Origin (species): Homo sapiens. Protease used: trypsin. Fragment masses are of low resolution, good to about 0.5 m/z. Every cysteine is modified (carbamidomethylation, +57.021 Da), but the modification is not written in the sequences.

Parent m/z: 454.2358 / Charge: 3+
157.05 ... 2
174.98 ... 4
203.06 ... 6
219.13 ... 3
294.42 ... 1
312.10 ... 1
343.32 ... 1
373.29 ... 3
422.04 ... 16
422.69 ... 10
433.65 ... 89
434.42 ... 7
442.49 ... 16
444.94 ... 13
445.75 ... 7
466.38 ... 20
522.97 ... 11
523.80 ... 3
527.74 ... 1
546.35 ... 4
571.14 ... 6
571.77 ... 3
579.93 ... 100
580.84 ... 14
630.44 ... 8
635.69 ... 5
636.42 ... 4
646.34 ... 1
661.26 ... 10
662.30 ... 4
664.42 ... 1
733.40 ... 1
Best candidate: TTNLADRNSNVR [high]
Modifications: none
Chemical formula: C53H93N21O21
Backbone bonds with an ion: 5 of 11
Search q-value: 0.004
From protein: Protein FAM83B (FAM83B, Q5T0W9)
Species: Homo sapiens
Neutral mass: 1359.686 Da
Fragment annotation:
mz,ion
203.06,b2
373.29,y6^2
422.04,y7-H2O^2 or y7-NH3^2
466.38,y8^2
522.97,y9^2
579.93,y10^2
630.44,y11^2